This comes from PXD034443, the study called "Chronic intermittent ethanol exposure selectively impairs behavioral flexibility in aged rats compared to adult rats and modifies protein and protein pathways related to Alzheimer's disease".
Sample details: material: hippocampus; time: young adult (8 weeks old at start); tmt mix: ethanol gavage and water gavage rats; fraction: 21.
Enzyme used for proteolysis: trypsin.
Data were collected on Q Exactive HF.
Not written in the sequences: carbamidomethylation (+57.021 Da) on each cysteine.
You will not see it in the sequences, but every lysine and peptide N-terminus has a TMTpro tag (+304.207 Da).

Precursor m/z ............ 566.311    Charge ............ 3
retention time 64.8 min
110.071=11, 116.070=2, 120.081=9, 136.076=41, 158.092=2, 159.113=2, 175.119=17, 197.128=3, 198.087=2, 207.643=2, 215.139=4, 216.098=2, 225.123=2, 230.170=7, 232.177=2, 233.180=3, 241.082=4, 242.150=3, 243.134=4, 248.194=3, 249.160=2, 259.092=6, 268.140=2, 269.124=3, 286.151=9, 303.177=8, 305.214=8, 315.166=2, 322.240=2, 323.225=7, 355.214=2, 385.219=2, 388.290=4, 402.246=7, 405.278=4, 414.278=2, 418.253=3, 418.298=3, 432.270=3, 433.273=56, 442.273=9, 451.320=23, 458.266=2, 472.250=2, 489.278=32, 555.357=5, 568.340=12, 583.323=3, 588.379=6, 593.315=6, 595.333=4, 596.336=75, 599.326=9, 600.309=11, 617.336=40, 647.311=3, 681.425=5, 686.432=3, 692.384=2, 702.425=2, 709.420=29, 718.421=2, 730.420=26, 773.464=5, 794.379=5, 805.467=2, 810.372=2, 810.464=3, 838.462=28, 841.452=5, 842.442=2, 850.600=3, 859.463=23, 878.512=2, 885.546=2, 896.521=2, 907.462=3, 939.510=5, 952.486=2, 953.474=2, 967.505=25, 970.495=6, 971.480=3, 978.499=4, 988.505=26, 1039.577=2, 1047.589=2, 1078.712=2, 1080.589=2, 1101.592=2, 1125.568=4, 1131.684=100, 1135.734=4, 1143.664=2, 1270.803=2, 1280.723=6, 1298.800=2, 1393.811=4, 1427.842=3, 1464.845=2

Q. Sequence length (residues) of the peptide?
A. Peptide length = 11 residues.

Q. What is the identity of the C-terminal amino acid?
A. It is arginine (R).

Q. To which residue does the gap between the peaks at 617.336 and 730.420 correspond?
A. Gap: 113.084 | Match: leucine or isoleucine (L/I) | Residue mass: 113.084

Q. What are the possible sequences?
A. QYLEELQSVQR
Probability correct: 99%

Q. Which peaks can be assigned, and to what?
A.
y1	175.119
y2	303.177
y3	402.246
y4	489.278
y5	617.336
y6	730.420
y7	859.463
y8	988.505
y9	1101.592
b1	433.273
b2	596.336
b3	709.420
b4	838.462
b5	967.505
b6	1080.589
y1-NH3	158.092
y2-NH3	286.151
y3-NH3	385.219
y4-NH3	472.250
y5-H2O	599.326
y5-NH3	600.309
y7-H2O	841.452
y7-NH3	842.442
y8-H2O	970.495
y8-NH3	971.480
a1	405.278
a2	568.340
a3	681.425
a4	810.464
a5	939.510
internal QS-H2O	198.087
internal LE-CO	215.139
internal QS	216.098
internal LE-H2O	225.123
internal EE-H2O	241.082
internal LQ	242.150
internal LE	243.134
internal EE	259.092
internal QSV	315.166
Y immonium	136.076
tag ion	305.214

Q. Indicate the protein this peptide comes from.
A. Myosin phosphatase Rho-interacting protein (Mprip, Q9ERE6), residues 812 to 822.